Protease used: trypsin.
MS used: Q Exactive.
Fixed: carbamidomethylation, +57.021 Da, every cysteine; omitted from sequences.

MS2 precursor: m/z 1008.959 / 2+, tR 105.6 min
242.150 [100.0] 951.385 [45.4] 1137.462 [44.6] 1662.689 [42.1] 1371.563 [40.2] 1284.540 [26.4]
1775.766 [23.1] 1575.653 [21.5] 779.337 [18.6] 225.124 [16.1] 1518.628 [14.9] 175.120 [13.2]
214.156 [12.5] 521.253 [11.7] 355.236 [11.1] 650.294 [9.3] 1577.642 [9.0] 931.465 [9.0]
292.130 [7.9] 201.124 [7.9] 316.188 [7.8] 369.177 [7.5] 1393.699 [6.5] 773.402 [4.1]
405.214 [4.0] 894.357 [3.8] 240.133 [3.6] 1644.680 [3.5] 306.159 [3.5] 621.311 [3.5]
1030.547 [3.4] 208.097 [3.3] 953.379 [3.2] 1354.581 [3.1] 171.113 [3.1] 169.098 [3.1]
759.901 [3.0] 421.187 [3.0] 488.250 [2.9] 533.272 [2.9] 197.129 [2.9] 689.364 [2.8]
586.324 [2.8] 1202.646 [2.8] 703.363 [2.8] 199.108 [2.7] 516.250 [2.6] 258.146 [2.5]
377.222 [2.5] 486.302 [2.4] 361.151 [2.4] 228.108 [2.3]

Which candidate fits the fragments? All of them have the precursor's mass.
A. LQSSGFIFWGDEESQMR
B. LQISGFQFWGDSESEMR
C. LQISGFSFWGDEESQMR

(C)
Matching the b and y ions to the spectrum gives 11 for A, 9 for B and 16 for C.

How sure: confident, 99%
Peak labels: y1 175.120 | y2 306.159 | y4 521.253 | y5 650.294 | y6 779.337 | y7 894.357 | y8 951.385 | y9 1137.462 | y10 1284.540 | y11 1371.563 | y12 1518.628 | y13 1575.653 | y14 1662.689 | y15 1775.766 | b2 242.150 | b3 355.236 | y14-H2O 1644.680 | b2-NH3 225.124 | a2 214.156 | internal IS 201.124 | internal ISG-H2O 240.133 | internal ISG 258.146 | internal SGF 292.130 | internal ISGF 405.214 | internal SFW 421.187